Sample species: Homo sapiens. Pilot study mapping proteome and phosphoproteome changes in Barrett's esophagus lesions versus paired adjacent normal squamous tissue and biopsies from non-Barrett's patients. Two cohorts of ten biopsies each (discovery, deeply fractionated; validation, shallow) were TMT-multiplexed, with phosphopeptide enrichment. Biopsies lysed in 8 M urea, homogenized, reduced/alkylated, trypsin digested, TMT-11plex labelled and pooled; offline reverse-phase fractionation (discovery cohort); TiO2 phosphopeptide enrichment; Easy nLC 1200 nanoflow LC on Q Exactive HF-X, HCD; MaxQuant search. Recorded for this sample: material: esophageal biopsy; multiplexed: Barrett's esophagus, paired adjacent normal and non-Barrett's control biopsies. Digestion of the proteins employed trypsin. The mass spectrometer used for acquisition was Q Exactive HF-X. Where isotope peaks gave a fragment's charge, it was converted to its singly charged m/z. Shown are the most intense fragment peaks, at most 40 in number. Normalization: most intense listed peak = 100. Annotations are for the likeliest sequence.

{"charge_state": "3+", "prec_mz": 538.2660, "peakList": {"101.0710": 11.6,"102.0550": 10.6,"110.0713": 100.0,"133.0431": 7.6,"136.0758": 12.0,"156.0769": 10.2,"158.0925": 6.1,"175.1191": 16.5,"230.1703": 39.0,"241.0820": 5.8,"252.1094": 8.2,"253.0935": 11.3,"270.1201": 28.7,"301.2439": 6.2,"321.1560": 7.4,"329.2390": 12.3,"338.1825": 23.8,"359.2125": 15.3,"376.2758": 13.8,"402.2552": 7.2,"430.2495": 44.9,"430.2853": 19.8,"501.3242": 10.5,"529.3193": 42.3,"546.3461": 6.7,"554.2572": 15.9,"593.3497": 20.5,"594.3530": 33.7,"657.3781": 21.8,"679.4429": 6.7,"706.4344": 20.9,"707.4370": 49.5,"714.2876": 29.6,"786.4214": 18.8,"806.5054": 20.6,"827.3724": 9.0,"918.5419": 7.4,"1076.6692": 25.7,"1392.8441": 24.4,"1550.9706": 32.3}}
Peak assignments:
Imm-Q 101.0710
Imm-E 102.0550
Imm-C(cam) 133.0431
Imm-Y 136.0758
y(1)-NH3 158.0925
y(1) 175.1191
whole tag 230.1703
y(2)-NH3 321.1560
y(2) 338.1825
b(1) 359.2125
a(2) 402.2552
b(2) 430.2495
a(3) 501.3242
b(3) 529.3193
y(4) 554.2572
b(4) 657.3781
y(5) 714.2876
b(5) 786.4214
y(6) 827.3724
Candidate peptides:
1. (tmt)-EAVQELC(cam)SEYR [0.99]
PTMs: a TMT 6/10/11-plex tag on the N-terminus and carbamidomethylation on C7
Formula: C65[13C]4H110N17[15N]O24S
Protein match: Serine protease inhibitor Kazal-type 5 (SPINK5, Q9NQ38)
Species: Homo sapiens